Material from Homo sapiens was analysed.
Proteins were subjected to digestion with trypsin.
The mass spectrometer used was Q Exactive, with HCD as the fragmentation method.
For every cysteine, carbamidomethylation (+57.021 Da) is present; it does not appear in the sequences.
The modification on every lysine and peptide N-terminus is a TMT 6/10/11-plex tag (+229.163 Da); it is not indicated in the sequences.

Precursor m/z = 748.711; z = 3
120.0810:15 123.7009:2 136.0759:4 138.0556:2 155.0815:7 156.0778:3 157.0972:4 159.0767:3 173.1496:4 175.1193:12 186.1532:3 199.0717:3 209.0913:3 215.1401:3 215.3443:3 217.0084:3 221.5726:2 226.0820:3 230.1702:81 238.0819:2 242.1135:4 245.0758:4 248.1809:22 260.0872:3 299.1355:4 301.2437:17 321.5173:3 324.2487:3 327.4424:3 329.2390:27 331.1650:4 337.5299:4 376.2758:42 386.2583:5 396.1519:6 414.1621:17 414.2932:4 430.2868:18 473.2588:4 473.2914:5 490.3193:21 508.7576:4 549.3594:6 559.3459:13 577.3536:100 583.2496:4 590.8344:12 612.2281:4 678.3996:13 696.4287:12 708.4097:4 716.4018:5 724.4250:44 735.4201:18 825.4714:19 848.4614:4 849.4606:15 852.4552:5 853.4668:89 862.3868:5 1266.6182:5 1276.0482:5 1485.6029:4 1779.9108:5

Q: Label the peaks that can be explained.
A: 376.28 [y1 +K]; 490.32 [y2 +N]; 678.40 [y4 +TS]; 735.42 [y5 +G]; 849.46 [y6 +N]; 329.24 [b1 +V]; 430.29 [b2 +T]; 577.35 [b3 +F]; 724.43 [b4 +F]; 853.47 [b5 +E]; 1266.62 [b10]; 473.29 [y2-NH3]; 559.35 [b3-H2O]; 301.24 [a1]; 549.36 [a3]; 696.43 [a4]; 825.47 [a5]; 155.08 [internal PG]; 159.08 [internal GT]; 242.11 [internal PGS]; 245.08 [internal DE]; 260.09 [internal SGD]; 299.14 [internal PGSG]; 414.16 [internal PGSGD]; 120.08 [immonium F]; 230.17 [cleaved tag]

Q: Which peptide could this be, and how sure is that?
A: VTFFEPGSGDENGTSNK
Estimated confidence: confident, 98%

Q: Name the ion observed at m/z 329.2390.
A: The signal at m/z 329.2390 is annotated b1: the first residue (V), charge 1+.

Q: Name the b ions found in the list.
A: b1, b2, b3, b4, b5 and b10.

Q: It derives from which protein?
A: Double-stranded RNA-binding protein Staufen homolog 1 (STAU1, O95793), residues 383 to 399.